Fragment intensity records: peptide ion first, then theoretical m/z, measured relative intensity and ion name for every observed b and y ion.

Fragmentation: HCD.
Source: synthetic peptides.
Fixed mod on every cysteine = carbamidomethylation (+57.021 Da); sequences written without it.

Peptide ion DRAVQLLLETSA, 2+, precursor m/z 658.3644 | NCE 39
177.087 419 y2
272.135 39 b2
278.135 107 y3
342.195 143 b6^2+
343.172 30 b3
398.737 80 b7^2+
442.241 103 b4
455.279 20 b8^2+
570.299 393 b5
683.383 860 b6
796.468 999 b7
909.552 332 b8
1038.594 284 b9
1139.642 20 b10

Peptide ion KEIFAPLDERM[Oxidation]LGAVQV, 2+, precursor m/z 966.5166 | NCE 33
118.086 24 y1
246.145 236 y2
258.145 386 b2
345.213 46 y3
371.229 560 b3
473.272 63 y5
518.297 336 b4
589.334 999 b5
672.353 45 y12^2+
673.842 17 b11^2+
686.387 27 b6
730.384 27 b12^2+
758.895 57 b13^2+
794.414 195 b14^2+
799.471 40 b7
843.948 218 b15^2+
889.492 50 y8
902.469 36 y16^2+
907.977 177 b16^2+
914.498 111 b8
1018.535 232 y9
1043.541 22 b9
1133.562 61 y10
1199.642 17 b10
1246.646 39 y11
1343.699 588 y12
1414.736 128 y13
1459.761 16 b12
1561.804 66 y14

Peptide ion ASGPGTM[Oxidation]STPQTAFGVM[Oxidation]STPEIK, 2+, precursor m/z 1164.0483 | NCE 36
147.113 85 y1
159.076 14 b2
260.197 379 y2
313.151 79 b4
370.172 14 b5
389.239 33 y3
471.220 44 b6
486.292 999 y4
587.340 114 y5
618.255 47 b7
674.372 148 y6
806.335 36 b9
821.407 144 y7
920.476 41 y8
977.497 137 y9
1124.566 97 y10
1195.603 55 y11
1296.650 37 y12
1521.762 158 y14
1622.809 14 y15

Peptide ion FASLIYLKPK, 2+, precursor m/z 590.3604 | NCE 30
147.113 999 y1
219.113 799 b2
244.166 775 y2
306.145 484 b3
372.261 247 y3
381.250 135 y6^2+
419.229 271 b4
481.308 707 y8^2+
485.345 270 y4
516.826 242 y9^2+
648.408 929 y5
695.376 235 b6
761.492 771 y6
874.576 200 y7
961.608 759 y8

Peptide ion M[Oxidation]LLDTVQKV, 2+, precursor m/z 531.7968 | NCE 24
118.086 47 y1
246.181 399 y2
261.127 505 b2
374.211 373 b3
401.737 13 y7^2+
473.257 157 b8^2+
473.308 35 y4
489.238 117 b4
574.356 161 y5
590.285 80 b5
689.383 765 y6
802.467 999 y7
817.412 287 b7
915.551 98 y8
945.507 57 b8

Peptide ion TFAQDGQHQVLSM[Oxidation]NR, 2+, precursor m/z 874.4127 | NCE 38
175.119 262 y1
249.123 999 b2
289.162 176 y2
320.160 240 b3
436.197 53 y3
448.219 56 b4
500.753 74 y8^2+
523.229 288 y4
563.246 48 b5
620.267 47 b6
636.313 275 y5
735.382 304 y6
748.326 40 b7
750.355 62 y13^2+
863.440 270 y7
885.385 199 b8
1000.499 163 y8
1013.444 221 b9
1112.512 56 b10
1185.579 53 y10